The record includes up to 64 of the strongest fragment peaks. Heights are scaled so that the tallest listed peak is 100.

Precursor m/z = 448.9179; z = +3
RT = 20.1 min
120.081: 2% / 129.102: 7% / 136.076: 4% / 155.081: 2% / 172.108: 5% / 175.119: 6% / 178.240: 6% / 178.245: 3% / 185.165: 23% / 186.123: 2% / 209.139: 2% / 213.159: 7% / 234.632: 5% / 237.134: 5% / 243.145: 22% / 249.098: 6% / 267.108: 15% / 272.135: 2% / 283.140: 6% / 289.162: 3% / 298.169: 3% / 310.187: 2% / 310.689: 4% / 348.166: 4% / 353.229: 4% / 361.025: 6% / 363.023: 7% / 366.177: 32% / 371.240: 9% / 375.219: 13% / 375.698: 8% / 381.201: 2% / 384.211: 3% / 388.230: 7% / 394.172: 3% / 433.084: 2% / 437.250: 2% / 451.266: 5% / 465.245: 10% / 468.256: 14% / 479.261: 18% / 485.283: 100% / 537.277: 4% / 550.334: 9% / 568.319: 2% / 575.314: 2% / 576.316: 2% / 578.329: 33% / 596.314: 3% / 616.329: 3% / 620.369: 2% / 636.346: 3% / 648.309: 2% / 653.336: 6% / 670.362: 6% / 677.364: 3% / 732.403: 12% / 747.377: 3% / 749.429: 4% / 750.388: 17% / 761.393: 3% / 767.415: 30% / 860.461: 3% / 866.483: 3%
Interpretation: LVEHVPGQPVRN
Chance of being right: 99%
Molecular formula: C59H97N19O17
Calculated mass: 1343.7310 Da
Intensity explained: 78%
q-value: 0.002
Observed mass: 1343.732 Da
Peptide ends: one end was not made by the enzyme
Ions assigned: int PG 155.081; a2 185.165; int HV-28 209.139; b2 213.159; y4-17^2 234.632; int HV 237.134; y4^2 243.145; int EH-18 249.098; int EH 267.108; y2-17 272.135; int PGQ 283.140; y2 289.162; int VEH-18 348.166; int PVR 353.229; int VEH 366.177; y7-17^2 375.698; y7^2 384.211; y3 388.230; a4 451.266; int VEHV 465.245; y4-17 468.256; b4 479.261; y4 485.283; a5 550.334; b5 578.329; y5-17 596.314; y11^2 616.329; y6-17 653.336; y6 670.362; b7 732.403; y7-17 750.388; y7 767.415; b8 860.461; y8 866.483

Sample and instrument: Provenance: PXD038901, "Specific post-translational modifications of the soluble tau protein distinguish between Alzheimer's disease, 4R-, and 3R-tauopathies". The sample was obtained from Homo sapiens. Conditions of this sample: material: post mortem brain cortex. Digestion of the proteins employed trypsin. MS/MS on Orbitrap Fusion Lumos, fragmentation by HCD.